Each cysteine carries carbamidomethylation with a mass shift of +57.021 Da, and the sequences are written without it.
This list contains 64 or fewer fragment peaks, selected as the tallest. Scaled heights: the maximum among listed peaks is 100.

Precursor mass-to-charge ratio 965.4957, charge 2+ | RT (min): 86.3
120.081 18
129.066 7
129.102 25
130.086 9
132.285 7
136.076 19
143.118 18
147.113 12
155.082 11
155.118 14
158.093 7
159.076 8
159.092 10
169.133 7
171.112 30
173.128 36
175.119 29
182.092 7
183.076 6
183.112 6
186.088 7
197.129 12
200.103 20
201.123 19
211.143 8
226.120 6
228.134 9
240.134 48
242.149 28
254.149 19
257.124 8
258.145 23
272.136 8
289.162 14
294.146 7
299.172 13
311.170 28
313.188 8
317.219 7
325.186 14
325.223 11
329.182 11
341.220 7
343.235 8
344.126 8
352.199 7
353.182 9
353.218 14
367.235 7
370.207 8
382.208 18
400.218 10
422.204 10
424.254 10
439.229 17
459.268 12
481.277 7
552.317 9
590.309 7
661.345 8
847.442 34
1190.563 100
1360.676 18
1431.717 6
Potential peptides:
- VAAIQAGLPM(ox)DSVAMAVNR - leaning
Observed mass: 1928.977 Da
Ions assigned:
240.134,int SVA-H2O
847.442,y8+
171.112,b2+
175.119,y1+
242.149,b3+
258.145,int SVA
143.118,a2+
289.162,y2+
459.268,y4+
661.345,y6+
313.188,int AIQ
257.124,int QAG
370.207,int IQAG
272.136,y2-NH3+
158.093,y1-NH3+
590.309,y5+

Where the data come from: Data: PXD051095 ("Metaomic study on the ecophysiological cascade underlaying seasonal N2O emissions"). Sample details: organism: wastewater treatment plant microbial community; extract: total protein, tryptic peptides. The digestion used trypsin. Spectra were recorded on Q Exactive Plus using HCD fragmentation.